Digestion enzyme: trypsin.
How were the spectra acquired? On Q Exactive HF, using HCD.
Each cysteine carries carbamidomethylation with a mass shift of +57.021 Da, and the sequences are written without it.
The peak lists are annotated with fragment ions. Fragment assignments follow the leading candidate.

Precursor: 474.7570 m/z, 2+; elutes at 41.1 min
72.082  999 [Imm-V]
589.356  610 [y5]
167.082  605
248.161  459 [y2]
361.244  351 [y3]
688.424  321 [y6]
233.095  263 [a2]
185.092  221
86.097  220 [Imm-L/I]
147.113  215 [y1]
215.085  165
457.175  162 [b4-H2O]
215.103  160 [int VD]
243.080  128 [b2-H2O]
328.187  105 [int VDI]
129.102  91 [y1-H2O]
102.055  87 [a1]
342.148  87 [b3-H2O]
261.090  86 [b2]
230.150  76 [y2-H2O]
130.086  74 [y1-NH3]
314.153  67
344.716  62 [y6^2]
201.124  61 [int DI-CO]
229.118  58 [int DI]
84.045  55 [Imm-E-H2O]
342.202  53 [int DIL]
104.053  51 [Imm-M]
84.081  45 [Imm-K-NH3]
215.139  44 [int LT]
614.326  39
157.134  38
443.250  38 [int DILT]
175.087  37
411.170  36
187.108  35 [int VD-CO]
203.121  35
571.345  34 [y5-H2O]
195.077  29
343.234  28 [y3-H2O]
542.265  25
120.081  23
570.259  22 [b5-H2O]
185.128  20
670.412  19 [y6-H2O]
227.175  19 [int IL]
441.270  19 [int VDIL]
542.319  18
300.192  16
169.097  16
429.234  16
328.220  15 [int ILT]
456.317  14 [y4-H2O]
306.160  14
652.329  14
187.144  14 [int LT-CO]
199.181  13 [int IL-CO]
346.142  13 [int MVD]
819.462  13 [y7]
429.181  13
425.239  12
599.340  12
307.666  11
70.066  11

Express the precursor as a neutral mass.
Neutral mass = 2 × (m/z − 1.00728) = 947.499 Da.

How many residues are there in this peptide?
The peptide is 8 residues long.

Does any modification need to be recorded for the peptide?
No, none.

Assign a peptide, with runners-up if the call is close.
EMVDILTK, 99%

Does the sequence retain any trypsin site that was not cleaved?
No site was missed.

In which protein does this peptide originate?
Protein MrgA (mrgA, P73321), residues 102 to 109.

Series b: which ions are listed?
b2.

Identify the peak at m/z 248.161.
The signal at m/z 248.161 is annotated y2: the last 2 residues (TK), charge 1+.